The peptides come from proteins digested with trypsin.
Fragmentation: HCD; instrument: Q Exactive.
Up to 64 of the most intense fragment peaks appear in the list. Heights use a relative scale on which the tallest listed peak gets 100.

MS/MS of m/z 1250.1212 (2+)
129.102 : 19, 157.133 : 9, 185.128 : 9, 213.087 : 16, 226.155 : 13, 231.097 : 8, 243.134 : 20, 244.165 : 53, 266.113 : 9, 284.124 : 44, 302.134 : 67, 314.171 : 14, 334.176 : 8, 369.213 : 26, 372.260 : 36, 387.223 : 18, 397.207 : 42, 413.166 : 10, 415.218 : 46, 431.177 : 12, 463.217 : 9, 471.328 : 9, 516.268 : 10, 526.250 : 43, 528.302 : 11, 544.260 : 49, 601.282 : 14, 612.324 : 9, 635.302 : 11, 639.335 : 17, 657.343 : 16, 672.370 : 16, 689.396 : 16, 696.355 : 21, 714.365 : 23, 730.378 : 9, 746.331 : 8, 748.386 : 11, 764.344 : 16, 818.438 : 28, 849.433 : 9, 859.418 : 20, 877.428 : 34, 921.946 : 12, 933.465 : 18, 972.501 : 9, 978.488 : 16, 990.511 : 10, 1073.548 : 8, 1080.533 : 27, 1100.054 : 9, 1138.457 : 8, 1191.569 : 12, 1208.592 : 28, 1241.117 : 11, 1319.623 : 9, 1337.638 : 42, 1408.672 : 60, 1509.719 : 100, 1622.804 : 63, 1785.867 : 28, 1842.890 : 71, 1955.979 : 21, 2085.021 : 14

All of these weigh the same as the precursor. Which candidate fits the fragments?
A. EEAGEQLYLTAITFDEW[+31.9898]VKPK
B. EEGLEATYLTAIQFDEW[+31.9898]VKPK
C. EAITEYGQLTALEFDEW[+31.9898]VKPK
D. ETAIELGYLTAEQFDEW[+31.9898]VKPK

It is D, ETAIELGYLTAEQFDEW[+31.9898]VKPK. Looking at matched b and y ions, we get 7 for A, 8 for B, 14 for C and 26 for D.

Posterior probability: 0.90
Fragment matches: 129.102 (y(1)-H2O), 157.133 (int. AI-CO), 185.128 (int. AI), 213.087 (b(2)-H2O), 226.155 (y(2)-H2O), 231.097 (b(2)), 243.134 (int. IE), 244.165 (y(2)), 284.124 (b(3)-H2O), 302.134 (b(3)), 314.171 (int. AIE), 334.176 (int. LGY), 372.260 (y(3)), 387.223 (a(4)), 397.207 (b(4)-H2O), 415.218 (b(4)), 463.217 (int. ELGY), 471.328 (y(4)), 516.268 (a(5)), 526.250 (b(5)-H2O), 544.260 (b(5)), 639.335 (b(6)-H2O), 657.343 (b(6)), 672.370 (y(5)-NH3), 689.396 (y(5)), 696.355 (b(7)-H2O), 714.365 (b(7)), 818.438 (y(6)), 849.433 (a(8)), 859.418 (b(8)-H2O), 877.428 (b(8)), 921.946 (y(15)++), 933.465 (y(7)), 972.501 (b(9)-H2O), 978.488 (y(16)++), 990.511 (b(9)), 1073.548 (b(10)-H2O), 1080.533 (y(8)), 1191.569 (y(9)-NH3), 1208.592 (y(9)), 1241.117 (p-H2O++), 1319.623 (y(10)-H2O), 1337.638 (y(10)), 1408.672 (y(11)), 1509.719 (y(12)), 1622.804 (y(13)), 1785.867 (y(14)), 1842.890 (y(15)), 1955.979 (y(16)), 2085.021 (y(17))